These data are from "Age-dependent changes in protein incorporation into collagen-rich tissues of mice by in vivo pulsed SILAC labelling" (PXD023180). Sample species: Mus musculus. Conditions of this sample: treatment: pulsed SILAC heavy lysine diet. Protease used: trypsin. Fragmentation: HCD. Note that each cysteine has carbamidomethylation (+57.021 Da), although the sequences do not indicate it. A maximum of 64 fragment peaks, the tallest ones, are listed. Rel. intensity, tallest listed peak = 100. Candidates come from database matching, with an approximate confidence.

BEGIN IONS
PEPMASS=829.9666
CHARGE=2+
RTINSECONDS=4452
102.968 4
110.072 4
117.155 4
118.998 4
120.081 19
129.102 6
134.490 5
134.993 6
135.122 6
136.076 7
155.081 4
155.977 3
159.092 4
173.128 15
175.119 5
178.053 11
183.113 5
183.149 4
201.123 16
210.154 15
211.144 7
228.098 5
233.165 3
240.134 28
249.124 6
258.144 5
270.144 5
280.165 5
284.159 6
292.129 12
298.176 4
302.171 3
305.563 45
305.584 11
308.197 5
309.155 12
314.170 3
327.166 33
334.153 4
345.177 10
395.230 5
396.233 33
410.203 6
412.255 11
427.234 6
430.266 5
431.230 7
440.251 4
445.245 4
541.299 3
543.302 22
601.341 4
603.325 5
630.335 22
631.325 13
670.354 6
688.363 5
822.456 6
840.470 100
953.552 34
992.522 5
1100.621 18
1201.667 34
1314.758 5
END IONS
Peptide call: GSLSLTFLPLSFWGK(+6) - confident, 99%
Elemental formula: C75[13C]6H121N17O20 | Error: +0.7 ppm | Share of listed intensity explained: 69% | Cleavages seen: 10 of 14 | Source protein: CD109 antigen (Cd109, Q8R422) | Position in protein: 261-275 | Residues the ladder does not order: G1-L3, P9-L10, G14-K15
Explained peaks: 210.154 = y2; 396.233 = y3; 543.302 = y4; 630.335 = y5; 840.470 = y7; 953.552 = y8; 1100.621 = y9; 1201.667 = y10; 601.341 = y10++; 1314.758 = y11; 258.144 = b3; 345.177 = b4; 135.122 = y1-H2O; 822.456 = y7-H2O; 240.134 = b3-H2O; 327.166 = b4-H2O; 440.251 = b5-H2O; 541.299 = b6-H2O; 688.363 = b7-H2O; 173.128 = SL-CO internal; 183.113 = SL-H2O internal; 183.149 = LP-CO internal; 201.123 = SL internal; 211.144 = LP internal; 249.124 = TF internal; 280.165 = PLS-H2O internal; 284.159 = SLT-H2O internal; 298.176 = PLS internal; 302.171 = SLT internal; 334.153 = FW internal; 445.245 = PLSF internal; 631.325 = PLSFW internal; 120.081 = immonium F; 159.092 = immonium W